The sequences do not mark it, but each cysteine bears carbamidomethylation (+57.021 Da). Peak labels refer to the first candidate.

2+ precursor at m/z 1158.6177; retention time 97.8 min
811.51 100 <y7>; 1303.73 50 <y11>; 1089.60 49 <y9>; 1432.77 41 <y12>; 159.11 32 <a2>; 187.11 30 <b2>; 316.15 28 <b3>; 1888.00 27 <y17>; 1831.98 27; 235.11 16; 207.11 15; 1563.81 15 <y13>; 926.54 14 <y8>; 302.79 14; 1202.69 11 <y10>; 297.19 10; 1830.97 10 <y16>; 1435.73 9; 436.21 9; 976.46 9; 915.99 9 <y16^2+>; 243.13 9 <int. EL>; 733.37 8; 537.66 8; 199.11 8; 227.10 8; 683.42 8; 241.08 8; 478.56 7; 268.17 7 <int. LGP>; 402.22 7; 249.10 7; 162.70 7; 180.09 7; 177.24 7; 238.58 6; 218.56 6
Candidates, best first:
- SVELGPGLMETIYDGIQRPLK, 99%
PTMs: none; Chemical formula: C103H170N26O32S; Monoisotopic mass: 2315.2195 Da; Cleavages seen: 11 of 20; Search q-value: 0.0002; Observed mass: 2315.221 Da

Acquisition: The material is from Saccharomyces cerevisiae. The sample: medium: YPD. The protein sample was treated with trypsin for digestion. MS/MS acquired on Q Exactive HF.